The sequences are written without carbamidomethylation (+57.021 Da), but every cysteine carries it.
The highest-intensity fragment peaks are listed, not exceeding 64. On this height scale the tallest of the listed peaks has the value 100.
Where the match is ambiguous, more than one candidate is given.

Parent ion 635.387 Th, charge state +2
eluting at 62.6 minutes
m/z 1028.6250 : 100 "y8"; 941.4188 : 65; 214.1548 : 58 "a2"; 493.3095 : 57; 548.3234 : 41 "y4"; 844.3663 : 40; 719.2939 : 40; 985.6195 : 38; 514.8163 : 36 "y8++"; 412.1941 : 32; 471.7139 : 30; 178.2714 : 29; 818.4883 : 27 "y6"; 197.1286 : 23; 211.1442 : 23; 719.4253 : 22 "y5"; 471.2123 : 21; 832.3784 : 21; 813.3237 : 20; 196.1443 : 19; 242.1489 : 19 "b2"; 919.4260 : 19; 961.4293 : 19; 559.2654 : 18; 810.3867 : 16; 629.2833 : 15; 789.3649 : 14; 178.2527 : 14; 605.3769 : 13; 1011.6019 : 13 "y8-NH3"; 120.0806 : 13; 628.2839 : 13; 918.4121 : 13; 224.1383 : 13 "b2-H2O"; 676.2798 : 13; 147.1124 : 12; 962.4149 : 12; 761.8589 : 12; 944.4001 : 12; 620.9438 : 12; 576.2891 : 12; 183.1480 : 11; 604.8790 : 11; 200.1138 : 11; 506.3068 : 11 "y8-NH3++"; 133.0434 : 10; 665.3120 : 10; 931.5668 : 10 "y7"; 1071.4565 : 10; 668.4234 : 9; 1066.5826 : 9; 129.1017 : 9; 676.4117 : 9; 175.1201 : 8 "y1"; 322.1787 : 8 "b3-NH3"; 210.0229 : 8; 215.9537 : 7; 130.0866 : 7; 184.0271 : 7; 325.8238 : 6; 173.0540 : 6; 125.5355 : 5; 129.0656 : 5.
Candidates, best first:
1) QLPLVK(carb)PYLR (90%)
Modified residues: carbamylation on K6
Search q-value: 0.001
Precursor neutral mass: 1268.759 Da

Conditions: Sample source (organism): Mus musculus. Experimental condition: material: brain; time: adult; extract: 80S ribosome (monosome) proteins. The digesting enzyme was trypsin. Acquisition: HCD on Orbitrap Fusion Lumos.